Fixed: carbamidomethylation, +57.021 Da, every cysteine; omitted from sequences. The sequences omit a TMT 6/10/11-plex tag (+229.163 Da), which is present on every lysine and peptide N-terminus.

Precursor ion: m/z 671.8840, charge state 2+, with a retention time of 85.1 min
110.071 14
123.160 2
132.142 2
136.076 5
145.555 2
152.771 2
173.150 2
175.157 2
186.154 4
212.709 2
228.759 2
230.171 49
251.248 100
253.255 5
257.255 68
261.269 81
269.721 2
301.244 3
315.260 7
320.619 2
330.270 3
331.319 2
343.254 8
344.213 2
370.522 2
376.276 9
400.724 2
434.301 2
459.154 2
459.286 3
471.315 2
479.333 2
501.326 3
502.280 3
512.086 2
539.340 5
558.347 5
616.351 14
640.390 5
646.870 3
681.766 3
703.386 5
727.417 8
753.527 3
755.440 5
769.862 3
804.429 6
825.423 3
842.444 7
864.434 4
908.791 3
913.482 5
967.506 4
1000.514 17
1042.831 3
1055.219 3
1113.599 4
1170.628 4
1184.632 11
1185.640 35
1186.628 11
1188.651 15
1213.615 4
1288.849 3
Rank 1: LSADSTYK (high, 99%)
PTMs: only the fixed ones
Precursor error: -0.8 ppm
Share of listed intensity explained: 27%
Bond coverage: 7 of 7
Protein match: Uncharacterized protein (MGAL_10B022346, A0A8B6ETT5)
Location: 287-294
Measured neutral mass: 1341.753 Da
Fragment assignments: 136.076 -> Imm-Y, 230.171 -> whole tag, 315.260 -> a1, 343.254 -> b1, 376.276 -> y1, 501.326 -> b3, 539.340 -> y2, 616.351 -> b4, 640.390 -> y3, 703.386 -> b5, 727.417 -> y4, 804.429 -> b6, 825.423 -> y5-NH3, 842.444 -> y5, 913.482 -> y6, 967.506 -> b7, 1000.514 -> y7

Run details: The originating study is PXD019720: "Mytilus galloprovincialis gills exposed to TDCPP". Organism(s): Mytilus galloprovincialis. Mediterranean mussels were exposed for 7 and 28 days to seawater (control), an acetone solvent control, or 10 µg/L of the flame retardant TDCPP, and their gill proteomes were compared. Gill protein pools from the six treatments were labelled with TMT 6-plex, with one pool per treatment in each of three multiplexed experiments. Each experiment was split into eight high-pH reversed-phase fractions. Recorded for this sample: run type: fraction series; material: gills; mixed conditions: control, solvent control (acetone) and TDCPP 10 µg/L at 7 and 28 days; extract: high pH reversed-phase peptide fraction; fraction: fraction 4. Cleavage enzyme: trypsin. MS/MS acquired on LTQ Orbitrap Elite.